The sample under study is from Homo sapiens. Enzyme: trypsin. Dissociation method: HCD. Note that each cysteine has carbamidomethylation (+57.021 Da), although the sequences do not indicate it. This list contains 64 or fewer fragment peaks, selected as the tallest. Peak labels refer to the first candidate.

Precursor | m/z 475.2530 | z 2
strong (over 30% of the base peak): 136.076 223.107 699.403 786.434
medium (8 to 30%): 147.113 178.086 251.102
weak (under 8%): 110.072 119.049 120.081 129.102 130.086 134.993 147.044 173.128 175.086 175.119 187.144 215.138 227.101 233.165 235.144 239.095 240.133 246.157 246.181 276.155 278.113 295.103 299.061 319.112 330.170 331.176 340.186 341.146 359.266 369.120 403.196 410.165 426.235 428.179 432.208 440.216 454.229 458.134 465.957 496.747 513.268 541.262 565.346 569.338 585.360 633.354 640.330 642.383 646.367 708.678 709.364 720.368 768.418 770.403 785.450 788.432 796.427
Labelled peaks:
147.113  y1 +K
246.181  y2 +V
359.266  y3 +I
585.360  y5 +PQ[Deamidated]
642.383  y6 +G
699.403  y7 +G
786.434  y8 +S
251.102  b2 +YS
129.102  y1-H2O
130.086  y1-NH3
768.418  y8-H2O
223.107  a2
227.101  int(PQ[Deamidated])
340.186  int(PQ[Deamidated]I)
341.146  int(GGPQ[Deamidated])
136.076  imm. Y
Interpretation: YSGGPQ[Deamidated]IVK, 0.99
Matched intensity: 71%
Protein: Serine/threonine-protein phosphatase 2A 56 kDa regulatory subunit delta isoform (PPP2R5D, Q14738)
Location: 74-82
Taxon: Homo sapiens
Residues the ladder does not order: P5-Q6